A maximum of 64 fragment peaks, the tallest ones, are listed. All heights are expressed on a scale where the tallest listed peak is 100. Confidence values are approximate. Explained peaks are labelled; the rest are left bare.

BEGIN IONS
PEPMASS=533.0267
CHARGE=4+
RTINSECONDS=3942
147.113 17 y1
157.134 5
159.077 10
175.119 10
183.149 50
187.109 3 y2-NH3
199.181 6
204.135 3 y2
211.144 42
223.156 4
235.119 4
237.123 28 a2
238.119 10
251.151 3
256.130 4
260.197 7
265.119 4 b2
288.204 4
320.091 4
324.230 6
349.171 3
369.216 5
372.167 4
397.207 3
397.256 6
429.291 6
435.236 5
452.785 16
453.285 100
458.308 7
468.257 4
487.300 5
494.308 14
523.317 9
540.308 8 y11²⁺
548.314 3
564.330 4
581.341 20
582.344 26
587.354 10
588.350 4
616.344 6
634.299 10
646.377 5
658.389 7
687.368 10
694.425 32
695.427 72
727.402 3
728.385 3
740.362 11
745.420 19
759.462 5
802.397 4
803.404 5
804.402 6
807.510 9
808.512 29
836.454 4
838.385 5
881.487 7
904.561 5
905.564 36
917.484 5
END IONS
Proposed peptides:
1) TYFSHIDVSPGSAQVKAHGK, probability 0.60
Probable co-eluting peptide: GTPLISPHIK, 2+, precursor 531.82. Ions: b2 159.077, b3 256.130, y2 260.197, b4 369.216, y3 397.256, y4 494.308, y5 581.341, y6 694.425, y7 807.510, y8 904.561

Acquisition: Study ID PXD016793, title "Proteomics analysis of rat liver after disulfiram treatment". The sample material stems from Rattus norvegicus. The digest was prepared with trypsin. Instrument: Q Exactive (fragmentation by HCD).